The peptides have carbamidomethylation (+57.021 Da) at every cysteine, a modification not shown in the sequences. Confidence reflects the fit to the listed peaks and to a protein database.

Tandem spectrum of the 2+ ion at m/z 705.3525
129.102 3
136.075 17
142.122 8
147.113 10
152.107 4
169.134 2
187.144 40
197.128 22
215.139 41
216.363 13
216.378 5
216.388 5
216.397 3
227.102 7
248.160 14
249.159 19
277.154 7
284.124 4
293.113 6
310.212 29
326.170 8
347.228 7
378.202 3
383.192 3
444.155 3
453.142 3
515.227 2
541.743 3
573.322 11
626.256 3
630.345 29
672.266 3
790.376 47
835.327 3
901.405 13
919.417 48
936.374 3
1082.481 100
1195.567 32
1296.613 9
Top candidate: LTIYECGPEVTK
Assignment confidence: confident, 99%
Chemical formula: C62H100N14O21S | Precursor mass error: -0.3 ppm | Share of listed intensity explained: 91% | Backbone bonds with an ion: 10 of 11
Interpreted peaks:
* 1082.48 = y9
* 919.42 = y8
* 790.38 = y7
* 215.14 = b2
* 187.14 = a2
* 1195.57 = y10
* 310.21 = b3-H2O
* 630.35 = y6
* 197.13 = b2-H2O
* 249.16 = internal-IY-CO
* 136.08 = imm. Y
* 248.16 = y2
* 901.41 = y8-H2O
* 573.32 = y5
* 147.11 = y1
* 1296.61 = y11
* 326.17 = internal-PEV
* 277.15 = internal-IY
* 227.10 = internal-PE
* 347.23 = y3
* 293.11 = internal-YE
* 284.12 = internal-GPE
* 378.20 = internal-TIY
* 129.10 = y1-H2O
* 383.19 = internal-GPEV
* 541.74 = y9++
* 444.16 = internal-ECGP
* 453.14 = internal-YEC

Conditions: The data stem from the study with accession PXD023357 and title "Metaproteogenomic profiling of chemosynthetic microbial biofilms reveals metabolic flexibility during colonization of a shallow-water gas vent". Conditions of this sample: organism: microbial mat metagenome (Epsilon- and Gammaproteobacteria); material: filamentous microbial biofilm; setting: shallow-water marine gas vent, about 3 m depth; extract: total protein, Laemmli buffer and urea, in-gel trypsin digest; method: label-free nanoLC-MS/MS, C18, Q Exactive HF, data-dependent acquisition. The peptides come from proteins digested with trypsin.